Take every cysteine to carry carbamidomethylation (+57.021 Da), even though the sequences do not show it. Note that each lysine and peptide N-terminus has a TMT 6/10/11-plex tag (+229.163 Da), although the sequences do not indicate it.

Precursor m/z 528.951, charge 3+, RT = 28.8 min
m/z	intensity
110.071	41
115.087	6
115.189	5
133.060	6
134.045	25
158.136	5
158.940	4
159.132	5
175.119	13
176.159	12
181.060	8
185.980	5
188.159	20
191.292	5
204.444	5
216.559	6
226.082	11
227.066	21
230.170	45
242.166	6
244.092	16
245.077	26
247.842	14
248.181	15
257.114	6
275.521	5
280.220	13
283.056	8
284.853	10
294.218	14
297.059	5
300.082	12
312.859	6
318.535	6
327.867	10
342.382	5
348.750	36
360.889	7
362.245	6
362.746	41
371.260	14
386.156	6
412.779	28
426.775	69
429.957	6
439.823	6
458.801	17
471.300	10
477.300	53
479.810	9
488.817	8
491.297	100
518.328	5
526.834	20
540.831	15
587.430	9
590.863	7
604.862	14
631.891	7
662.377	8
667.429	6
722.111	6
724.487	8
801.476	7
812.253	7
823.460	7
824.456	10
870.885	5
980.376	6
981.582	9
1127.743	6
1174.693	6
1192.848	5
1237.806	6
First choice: KHQEVQDQD (confidence 99%)
Matched intensity: 43%; Source protein: DNA-directed RNA polymerase I subunit RPA43 (POLR1F, Q3B726); Position in protein: 283-291; Organism: Homo sapiens; Measured neutral mass: 1583.831 Da; Peptide ends: one end was not made by the enzyme; Order not fixed by the main ion series: none
Explained peaks: 134.045 [y1 +D] | 587.430 [b1 +K] | 294.218 [b1 2+] | 724.487 [b2 +H] | 362.746 [b2 2+] | 426.775 [b3 2+ +Q] | 981.582 [b4 +E] | 491.297 [b4 2+] | 540.831 [b5 2+ +V] | 604.862 [b6 2+ +Q] | 662.377 [b7 2+ +D] | 244.092 [y2-H2O] | 245.077 [y2-NH3] | 110.071 [immonium H] | 230.170 [whole tag]

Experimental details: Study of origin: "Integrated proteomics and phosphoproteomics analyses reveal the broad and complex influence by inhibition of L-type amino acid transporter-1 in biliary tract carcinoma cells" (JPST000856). Source organism: Homo sapiens. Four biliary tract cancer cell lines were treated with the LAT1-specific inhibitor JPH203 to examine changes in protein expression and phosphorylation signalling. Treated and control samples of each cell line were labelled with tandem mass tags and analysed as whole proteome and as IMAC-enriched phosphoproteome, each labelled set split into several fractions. Peptides were generated by digestion with trypsin. For these measurements the instrument was Q Exactive.